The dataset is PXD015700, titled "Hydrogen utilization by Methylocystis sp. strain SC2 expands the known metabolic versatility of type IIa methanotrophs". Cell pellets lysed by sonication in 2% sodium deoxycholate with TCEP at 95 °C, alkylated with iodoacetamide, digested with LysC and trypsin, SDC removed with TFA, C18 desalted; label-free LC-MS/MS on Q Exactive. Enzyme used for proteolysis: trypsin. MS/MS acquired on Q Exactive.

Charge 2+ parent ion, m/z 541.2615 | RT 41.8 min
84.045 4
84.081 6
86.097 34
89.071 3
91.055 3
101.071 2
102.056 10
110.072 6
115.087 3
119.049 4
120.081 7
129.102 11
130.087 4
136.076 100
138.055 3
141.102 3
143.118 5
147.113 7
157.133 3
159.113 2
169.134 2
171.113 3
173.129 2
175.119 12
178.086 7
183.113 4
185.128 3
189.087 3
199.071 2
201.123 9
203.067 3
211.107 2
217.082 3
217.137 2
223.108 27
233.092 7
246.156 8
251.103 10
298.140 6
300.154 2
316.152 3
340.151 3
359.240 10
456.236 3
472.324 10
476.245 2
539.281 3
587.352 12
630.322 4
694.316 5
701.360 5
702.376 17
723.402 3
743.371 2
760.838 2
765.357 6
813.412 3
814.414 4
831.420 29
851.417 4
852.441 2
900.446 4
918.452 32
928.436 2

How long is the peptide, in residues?
9 residues long.

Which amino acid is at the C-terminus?
It is arginine (R).

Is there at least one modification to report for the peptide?
No.

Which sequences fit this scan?
YSEDDIIAR, 99%

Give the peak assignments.
y1 175.119, y2 246.156, y3 359.240, y4 472.324, y5 587.352, y6 702.376, y7 831.420, y8 918.452, b2 251.103, y7-H2O 813.412, y8-H2O 900.446, b2-H2O 233.092, a2 223.108, int IA-CO 157.133, int IA 185.128, int SE-CO 189.087, int SE-H2O 199.071, int SE 217.082, immonium E-H2O 84.045, immonium L/I 86.097, immonium E 102.056, immonium Y 136.076

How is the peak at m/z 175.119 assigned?
m/z 175.119 is assigned as y1, that is, the last residue (R), charge 1+.